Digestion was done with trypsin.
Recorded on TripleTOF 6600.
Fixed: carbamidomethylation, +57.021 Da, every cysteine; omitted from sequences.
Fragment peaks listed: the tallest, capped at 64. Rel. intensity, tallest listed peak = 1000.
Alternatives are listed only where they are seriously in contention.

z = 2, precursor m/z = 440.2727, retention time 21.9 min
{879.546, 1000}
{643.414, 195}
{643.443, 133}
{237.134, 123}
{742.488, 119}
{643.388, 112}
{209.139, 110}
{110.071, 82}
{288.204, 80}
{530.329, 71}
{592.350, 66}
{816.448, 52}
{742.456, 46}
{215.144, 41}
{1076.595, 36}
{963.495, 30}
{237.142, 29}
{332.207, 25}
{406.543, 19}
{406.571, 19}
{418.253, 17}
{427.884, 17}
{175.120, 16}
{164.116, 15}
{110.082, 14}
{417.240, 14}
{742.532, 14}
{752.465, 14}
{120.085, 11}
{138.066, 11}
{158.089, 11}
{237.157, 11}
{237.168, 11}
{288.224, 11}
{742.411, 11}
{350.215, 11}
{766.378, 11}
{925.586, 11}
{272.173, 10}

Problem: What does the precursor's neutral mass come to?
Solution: The m/z less the proton mass (1.00728), all multiplied by 2, is 878.531 Da.

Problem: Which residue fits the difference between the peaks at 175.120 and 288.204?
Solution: Observed difference: 113.084. Matching residue: leucine or isoleucine (L/I). Residue mass: 113.084.

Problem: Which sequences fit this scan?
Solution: HVLLELR
How sure: very high, 99%

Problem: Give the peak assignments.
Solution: Imm-H 110.071; y1 175.120; a2 209.139; b2 237.134; y2 288.204; b3-H2O 332.207; b3 350.215; y3 417.240; y4 530.329; b5 592.350; y5 643.414; y6 742.488; parent 879.546